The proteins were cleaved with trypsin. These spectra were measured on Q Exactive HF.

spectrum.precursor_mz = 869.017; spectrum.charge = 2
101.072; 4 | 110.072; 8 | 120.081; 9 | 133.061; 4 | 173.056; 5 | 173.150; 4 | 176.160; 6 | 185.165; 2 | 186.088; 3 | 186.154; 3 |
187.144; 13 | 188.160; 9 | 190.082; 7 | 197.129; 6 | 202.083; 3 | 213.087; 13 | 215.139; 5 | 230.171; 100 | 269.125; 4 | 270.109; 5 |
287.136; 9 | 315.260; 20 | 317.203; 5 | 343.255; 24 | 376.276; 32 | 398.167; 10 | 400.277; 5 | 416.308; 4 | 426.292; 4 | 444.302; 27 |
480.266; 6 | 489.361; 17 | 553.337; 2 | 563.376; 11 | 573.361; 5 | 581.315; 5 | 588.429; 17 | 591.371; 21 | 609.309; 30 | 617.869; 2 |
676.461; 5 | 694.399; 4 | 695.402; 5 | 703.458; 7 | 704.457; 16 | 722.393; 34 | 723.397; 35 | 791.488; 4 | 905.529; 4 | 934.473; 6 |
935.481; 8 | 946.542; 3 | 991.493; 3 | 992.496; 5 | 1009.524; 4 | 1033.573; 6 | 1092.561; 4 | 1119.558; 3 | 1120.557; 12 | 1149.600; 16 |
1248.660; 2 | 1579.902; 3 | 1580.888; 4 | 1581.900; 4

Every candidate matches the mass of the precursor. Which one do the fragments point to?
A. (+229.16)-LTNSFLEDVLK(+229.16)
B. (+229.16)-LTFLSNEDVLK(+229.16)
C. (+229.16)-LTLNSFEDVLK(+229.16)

B
Matched b and y ions per candidate: 9 for A, 14 for B and 9 for C.

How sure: firm, 99%
Peak labels: y1 at 376.28, y2 at 489.36, y3 at 588.43, y4 at 703.46, y6 at 946.54, y7 at 1033.57, b1 at 343.26, b2 at 444.30, b3 at 591.37, b4 at 704.46, b5 at 791.49, b6 at 905.53, b8 at 1149.60, b9 at 1248.66, b2-H2O at 426.29, b3-H2O at 573.36, a1 at 315.26, a2 at 416.31, a3 at 563.38, a4 at 676.46, imm F at 120.08, whole tag at 230.17